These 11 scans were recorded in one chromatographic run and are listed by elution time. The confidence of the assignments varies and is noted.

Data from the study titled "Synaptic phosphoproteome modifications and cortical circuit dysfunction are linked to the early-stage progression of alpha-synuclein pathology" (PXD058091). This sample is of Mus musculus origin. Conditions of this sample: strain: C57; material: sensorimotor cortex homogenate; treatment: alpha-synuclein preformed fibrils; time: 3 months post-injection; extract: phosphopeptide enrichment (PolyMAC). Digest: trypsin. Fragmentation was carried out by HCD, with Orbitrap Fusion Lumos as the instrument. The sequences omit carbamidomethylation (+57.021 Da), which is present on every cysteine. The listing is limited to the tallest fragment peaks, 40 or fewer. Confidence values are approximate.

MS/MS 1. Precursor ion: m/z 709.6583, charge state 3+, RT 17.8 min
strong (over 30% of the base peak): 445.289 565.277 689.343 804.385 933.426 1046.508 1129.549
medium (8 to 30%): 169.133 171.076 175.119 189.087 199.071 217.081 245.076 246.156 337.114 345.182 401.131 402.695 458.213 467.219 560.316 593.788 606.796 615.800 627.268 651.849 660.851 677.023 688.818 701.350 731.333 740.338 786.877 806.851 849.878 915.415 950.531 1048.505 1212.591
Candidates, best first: {"AADDKVAILT[+79.9663]DDEEEQKR at M+1": "uncertain"}
What each peak is:
175.12	y1
345.18	y5++
458.21	y7-H2O++
467.22	y7++
560.32	y4
915.42	y7-H2O
933.43	y7

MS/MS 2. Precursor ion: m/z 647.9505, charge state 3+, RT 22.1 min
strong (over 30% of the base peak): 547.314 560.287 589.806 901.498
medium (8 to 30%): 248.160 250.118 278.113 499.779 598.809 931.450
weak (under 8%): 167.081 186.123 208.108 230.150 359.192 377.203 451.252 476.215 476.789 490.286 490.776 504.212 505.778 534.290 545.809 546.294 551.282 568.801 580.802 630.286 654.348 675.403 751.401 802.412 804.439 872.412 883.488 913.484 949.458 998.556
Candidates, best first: {"EAECNMSS[+79.9663]PKREIPGR at M+1": "uncertain"}
What each peak is:
476.79	y8++
551.28	y9-H2O++
560.29	y9++

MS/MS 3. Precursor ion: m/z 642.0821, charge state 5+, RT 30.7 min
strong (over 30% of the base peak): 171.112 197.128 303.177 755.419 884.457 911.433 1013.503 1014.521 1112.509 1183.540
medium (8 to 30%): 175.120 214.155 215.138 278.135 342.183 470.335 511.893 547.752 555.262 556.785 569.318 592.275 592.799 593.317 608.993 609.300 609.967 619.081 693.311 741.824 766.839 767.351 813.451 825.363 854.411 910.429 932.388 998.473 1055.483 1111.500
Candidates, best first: {"QLGLS[+79.9663]SSHHSLDNTDFDNKDDDKHDQR at M+2": "outside chance", "QLGLSS[+79.9663]SHHSLDNTDFDNKDDDKHDQR at M+2": "outside chance", "QLGLSSSHHS[+79.9663]LDNTDFDNKDDDKHDQR at M+2": "outside chance", "QLGLSSS[+79.9663]HHSLDNTDFDNKDDDKHDQR at M+2": "outside chance"}
What each peak is for the leading candidate:
175.12	y1
214.16	a2
278.14	y4++
303.18	y2
342.18	y5++
555.26	y4
693.31	y11++
766.84	y12++

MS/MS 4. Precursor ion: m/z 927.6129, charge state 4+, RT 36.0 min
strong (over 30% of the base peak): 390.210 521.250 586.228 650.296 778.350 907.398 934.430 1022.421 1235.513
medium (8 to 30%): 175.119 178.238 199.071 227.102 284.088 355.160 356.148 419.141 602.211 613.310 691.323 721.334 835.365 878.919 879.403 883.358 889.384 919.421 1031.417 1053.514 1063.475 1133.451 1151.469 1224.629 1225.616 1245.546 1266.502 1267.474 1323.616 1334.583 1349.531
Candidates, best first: {"S[+79.9663]KAQKEN[+0.9840]SMEEPEEMDSQDAETTNTTEPMDHS": "uncertain", "S[+79.9663]KAQ[+0.9840]KENSMEEPEEMDSQDAETTNTTEPMDHS": "outside chance", "S[+79.9663]KAQKENSMEEPEEMDSQDAETTNTTEPMDHS at M+1": "outside chance"}
What each peak is for the leading candidate:
586.23	y5
1031.42	y9
1245.55	b11-H3PO4

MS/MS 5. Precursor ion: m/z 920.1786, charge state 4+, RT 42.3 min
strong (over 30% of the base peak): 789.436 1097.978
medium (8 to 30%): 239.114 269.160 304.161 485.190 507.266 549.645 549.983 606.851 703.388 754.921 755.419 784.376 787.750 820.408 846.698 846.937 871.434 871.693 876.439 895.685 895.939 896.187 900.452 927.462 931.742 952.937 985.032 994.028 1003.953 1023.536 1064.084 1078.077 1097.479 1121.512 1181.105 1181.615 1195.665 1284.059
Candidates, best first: {"AQGIRPRPPPAAPAQS[+79.9663]PPQSPAHS[+79.9663]PPGS[+79.9663]PVHTHI": "favoured", "AQGIRPRPPPAAPAQS[+79.9663]PPQS[+79.9663]PAHSPPGS[+79.9663]PVHTHI": "outside chance"}
What each peak is for the leading candidate:
239.11	b3-H2O
269.16	y2
507.27	y4
606.85	b12++
703.39	y6
754.92	b15++
755.42	b15++ iso1
789.44	b16-H3PO4++
895.69	precursor-H3PO4++++
895.94	precursor-H3PO4++++ iso1
896.19	precursor-H3PO4++++ iso2
952.94	y18-H3PO4++
994.03	b20-H3PO4++
1023.54	y10-H3PO4
1078.08	b22-H3PO4++
1121.51	y10
1195.67	b12-NH3

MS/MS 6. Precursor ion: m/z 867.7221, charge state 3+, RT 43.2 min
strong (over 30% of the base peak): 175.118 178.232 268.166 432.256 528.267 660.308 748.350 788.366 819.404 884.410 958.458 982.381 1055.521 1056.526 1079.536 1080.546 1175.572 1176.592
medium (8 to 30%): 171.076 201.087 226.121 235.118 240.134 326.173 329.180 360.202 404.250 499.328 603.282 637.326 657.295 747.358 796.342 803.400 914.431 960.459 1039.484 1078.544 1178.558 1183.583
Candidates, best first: {"LQSTEFS[+79.9663]PSGSEAGSPGLQNGEGQR at M+1": "outside chance", "LQSTEFSPSGSEAGS[+79.9663]PGLQNGEGQR at M+1": "outside chance", "LQST[+79.9663]EFSPSGSEAGSPGLQNGEGQR at M+1": "outside chance", "LQSTEFSPSGS[+79.9663]EAGSPGLQNGEGQR at M+1": "outside chance"}
What each peak is for the leading candidate:
175.12	y1
268.17	int PGL
329.18	b3
360.20	y3
528.27	y10++
660.31	y6
788.37	y7
884.41	y8-NH3
958.46	y9
1055.52	y10
1056.53	y10 iso1

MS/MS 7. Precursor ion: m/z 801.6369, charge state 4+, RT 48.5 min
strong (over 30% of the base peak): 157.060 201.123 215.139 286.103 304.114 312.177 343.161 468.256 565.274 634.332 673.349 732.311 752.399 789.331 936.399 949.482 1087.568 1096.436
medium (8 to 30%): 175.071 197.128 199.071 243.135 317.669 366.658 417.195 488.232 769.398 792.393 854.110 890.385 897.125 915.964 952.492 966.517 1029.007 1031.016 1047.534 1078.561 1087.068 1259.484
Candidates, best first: {"SSELEGDTITLKPRPSADLTNSSAPS[+79.9663]PSHK at M+1": "probable"}
What each peak is:
157.06	b2-H2O
175.07	b2
197.13	int TI-H2O
215.14	int TI
243.14	int EL
286.10	b3-H2O
304.11	b3
317.67	y6-H3PO4++
343.16	int SSAP
366.66	y6++
417.20	b4
468.26	y4
634.33	y6-H3PO4
732.31	y6
792.39	y8-H3PO4
890.39	y8
915.96	y18-H3PO4++
949.48	b18++
1029.01	y19++
1047.53	b20-H2O++
1087.07	y21-H3PO4++
1087.57	y21-H3PO4++ iso1

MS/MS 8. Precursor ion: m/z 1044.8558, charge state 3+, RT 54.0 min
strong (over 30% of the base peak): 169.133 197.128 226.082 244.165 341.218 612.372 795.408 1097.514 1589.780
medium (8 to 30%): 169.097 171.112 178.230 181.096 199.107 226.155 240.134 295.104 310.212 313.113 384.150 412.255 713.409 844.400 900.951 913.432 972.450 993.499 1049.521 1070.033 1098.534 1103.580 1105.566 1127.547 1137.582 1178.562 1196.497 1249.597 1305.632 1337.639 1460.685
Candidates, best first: no confident match

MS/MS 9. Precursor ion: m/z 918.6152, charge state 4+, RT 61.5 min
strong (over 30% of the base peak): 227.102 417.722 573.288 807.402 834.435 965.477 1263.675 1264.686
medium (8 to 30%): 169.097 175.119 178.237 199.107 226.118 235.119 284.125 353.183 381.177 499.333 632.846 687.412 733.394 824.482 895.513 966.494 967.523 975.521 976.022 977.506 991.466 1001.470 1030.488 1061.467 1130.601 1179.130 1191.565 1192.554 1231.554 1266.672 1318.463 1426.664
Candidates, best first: {"GPS[+79.9663]SQEDESGGLEDS[+79.9663]PDRGACSTPEMPQFESVK at M+1": "outside chance", "GPSS[+79.9663]QEDESGGLEDS[+79.9663]PDRGACSTPEMPQFESVK at M+1": "outside chance", "GPSSQEDES[+79.9663]GGLEDS[+79.9663]PDRGACSTPEMPQFESVK at M+1": "outside chance", "GPS[+79.9663]SQEDESGGLEDSPDRGACST[+79.9663]PEMPQFESVK at M+1": "outside chance"}
What each peak is for the leading candidate:
417.72	y7++
834.44	y7
965.48	y8
1191.57	y10
1231.55	y22-H3PO4++

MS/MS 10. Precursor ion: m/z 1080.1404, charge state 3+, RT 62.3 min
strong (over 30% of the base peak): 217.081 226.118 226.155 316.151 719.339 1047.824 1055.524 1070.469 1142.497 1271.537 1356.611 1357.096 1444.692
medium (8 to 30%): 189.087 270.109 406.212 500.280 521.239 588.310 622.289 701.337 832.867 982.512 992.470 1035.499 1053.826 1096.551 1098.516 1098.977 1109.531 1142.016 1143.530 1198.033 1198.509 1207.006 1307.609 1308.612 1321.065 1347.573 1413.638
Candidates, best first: not identified

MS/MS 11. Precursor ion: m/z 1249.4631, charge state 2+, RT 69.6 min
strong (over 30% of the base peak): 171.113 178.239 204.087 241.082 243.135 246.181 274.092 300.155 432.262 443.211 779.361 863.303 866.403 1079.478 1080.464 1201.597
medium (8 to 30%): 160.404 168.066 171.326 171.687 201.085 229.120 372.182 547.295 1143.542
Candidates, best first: {"VAELEEEQS[+79.9663]QGSS[+79.9663]SYS[+79.9663]DWVK": "outside chance", "VAELEEEQS[+79.9663]QGS[+79.9663]SSYS[+79.9663]DWVK": "outside chance", "VAELEEEQS[+79.9663]QGSS[+79.9663]S[+79.9663]YSDWVK": "outside chance", "VAELEEEQS[+79.9663]QGSSS[+79.9663]YS[+79.9663]DWVK": "outside chance"}
What each peak is for the leading candidate:
171.11	b2
246.18	y2
300.16	b3
432.26	y3
443.21	int AELE
547.30	y4
866.40	y7-H3PO4